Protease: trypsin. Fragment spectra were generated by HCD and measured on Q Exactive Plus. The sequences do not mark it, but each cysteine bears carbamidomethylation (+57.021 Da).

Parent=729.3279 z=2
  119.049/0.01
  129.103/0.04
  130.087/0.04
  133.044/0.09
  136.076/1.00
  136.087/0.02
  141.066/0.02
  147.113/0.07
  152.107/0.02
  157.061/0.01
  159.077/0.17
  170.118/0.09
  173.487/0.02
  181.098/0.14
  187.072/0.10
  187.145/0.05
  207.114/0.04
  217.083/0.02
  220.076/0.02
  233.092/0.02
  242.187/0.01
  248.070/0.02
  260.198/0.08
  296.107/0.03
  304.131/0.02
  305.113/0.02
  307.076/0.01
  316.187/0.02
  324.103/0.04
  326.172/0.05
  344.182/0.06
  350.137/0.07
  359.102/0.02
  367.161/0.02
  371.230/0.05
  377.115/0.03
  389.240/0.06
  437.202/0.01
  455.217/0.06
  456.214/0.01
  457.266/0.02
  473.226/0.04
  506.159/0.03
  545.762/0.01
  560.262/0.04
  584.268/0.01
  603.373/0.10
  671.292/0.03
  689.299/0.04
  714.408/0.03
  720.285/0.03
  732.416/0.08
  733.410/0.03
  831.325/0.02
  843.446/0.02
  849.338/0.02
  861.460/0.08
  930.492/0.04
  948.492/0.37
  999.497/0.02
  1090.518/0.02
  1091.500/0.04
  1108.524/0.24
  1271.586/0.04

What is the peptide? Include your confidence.
DAYCSEEK[hydroxyisobutyryl]ELK - high, 90%

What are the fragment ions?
[(136.08, "immonium Y"), (948.49, "y7"), (1108.52, "y8"), (159.08, "a2"), (603.37, "y4"), (187.07, "b2"), (133.04, "immonium C(cam)"), (861.46, "y6"), (732.42, "y5"), (260.20, "y2"), (147.11, "y1"), (350.14, "b3"), (455.22, "int(EEK[hydroxyisobutyryl]-H2O)"), (389.24, "y3"), (344.18, "int(EK[hydroxyisobutyryl])"), (371.23, "y3-H2O"), (326.17, "int(EK[hydroxyisobutyryl]-H2O)"), (324.10, "int(YC)"), (129.10, "y1-H2O"), (473.23, "int(EEK[hydroxyisobutyryl])"), (560.26, "int(SEEK[hydroxyisobutyryl])"), (1091.50, "y8-NH3"), (1271.59, "y9"), (130.09, "y1-NH3"), (506.16, "int(CSEE)"), (377.12, "int(CSE)"), (296.11, "int(YC-CO)"), (714.41, "y5-H2O"), (1090.52, "y8-H2O"), (248.07, "int(CS)"), (457.27, "int(K[hydroxyisobutyryl]EL)"), (843.45, "y6-H2O"), (220.08, "int(CS-CO)"), (316.19, "int(EK[hydroxyisobutyryl]-CO)"), (359.10, "int(CSE-H2O)"), (217.08, "int(SE)"), (242.19, "y2-H2O"), (545.76, "y8-H2O++")]

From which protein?
Microtubule-associated protein 1B (Map1b, P14873), residues 1221 to 1231.

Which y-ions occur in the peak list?
y1, y2, y3, y4, y5, y6, y7, y8 and y9.